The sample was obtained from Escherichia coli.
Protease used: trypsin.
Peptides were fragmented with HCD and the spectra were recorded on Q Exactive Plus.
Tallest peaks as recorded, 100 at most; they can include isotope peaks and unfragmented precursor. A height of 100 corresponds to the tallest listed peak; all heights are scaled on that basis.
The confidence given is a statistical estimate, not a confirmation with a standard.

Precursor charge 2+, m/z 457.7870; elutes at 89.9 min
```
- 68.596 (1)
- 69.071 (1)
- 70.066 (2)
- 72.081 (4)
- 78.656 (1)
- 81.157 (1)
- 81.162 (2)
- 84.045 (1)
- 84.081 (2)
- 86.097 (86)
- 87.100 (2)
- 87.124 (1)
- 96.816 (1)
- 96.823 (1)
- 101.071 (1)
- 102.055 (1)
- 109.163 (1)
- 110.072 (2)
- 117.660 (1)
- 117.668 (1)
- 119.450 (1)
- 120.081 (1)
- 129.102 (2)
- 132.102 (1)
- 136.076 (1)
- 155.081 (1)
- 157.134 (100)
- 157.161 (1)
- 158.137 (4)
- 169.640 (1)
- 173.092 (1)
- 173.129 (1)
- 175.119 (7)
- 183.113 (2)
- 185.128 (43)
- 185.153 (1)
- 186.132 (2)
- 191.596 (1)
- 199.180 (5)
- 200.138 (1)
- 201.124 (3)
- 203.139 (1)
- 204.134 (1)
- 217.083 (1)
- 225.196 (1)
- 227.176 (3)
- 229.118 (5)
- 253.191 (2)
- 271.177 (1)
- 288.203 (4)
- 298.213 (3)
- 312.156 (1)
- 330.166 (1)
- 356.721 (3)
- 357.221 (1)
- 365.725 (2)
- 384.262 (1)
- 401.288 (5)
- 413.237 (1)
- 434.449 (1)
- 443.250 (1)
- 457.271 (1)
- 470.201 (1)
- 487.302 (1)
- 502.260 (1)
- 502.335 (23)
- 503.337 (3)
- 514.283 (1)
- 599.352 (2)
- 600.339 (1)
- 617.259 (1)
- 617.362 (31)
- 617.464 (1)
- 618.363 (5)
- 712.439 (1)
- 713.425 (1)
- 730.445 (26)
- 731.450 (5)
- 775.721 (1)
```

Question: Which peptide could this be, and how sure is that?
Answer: ALLDTLLR, probability 99%

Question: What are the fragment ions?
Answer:
  157.134 a2+
  86.097 imm L/I
  185.128 b2+
  617.362 y5+
  730.445 y6+
  502.335 y4+
  175.119 y1+
  229.118 int(LD)
  618.363 y5+ 13C
  731.450 y6+ 13C
  199.180 int(LL-CO)
  401.288 y3+
  288.203 y2+
  158.137 a2+ 13C
  503.337 y4+ 13C
  356.721 y6-H2O++
  201.124 int(LD-CO)
  298.213 b3+
  227.176 int(LL)
  599.352 y5-H2O+
  87.100 imm L/I 13C
  186.132 b2+ 13C
  365.725 y6++
  330.166 int(LDT)
  312.156 int(LDT-H2O)
  271.177 y2-NH3+
  600.339 y5-NH3+
  712.439 y6-H2O+
  443.250 int(LLDT)
  514.283 b5+
  357.221 y6-H2O++ 13C
  384.262 y3-NH3+
  217.083 int(DT)
  413.237 b4+
  713.425 y6-NH3+

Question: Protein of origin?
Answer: ATP synthase gamma chain (atpG, P0ABA8), residues 214 to 221.

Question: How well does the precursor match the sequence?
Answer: The error is -0.2 ppm, given a calculated m/z of 457.7871.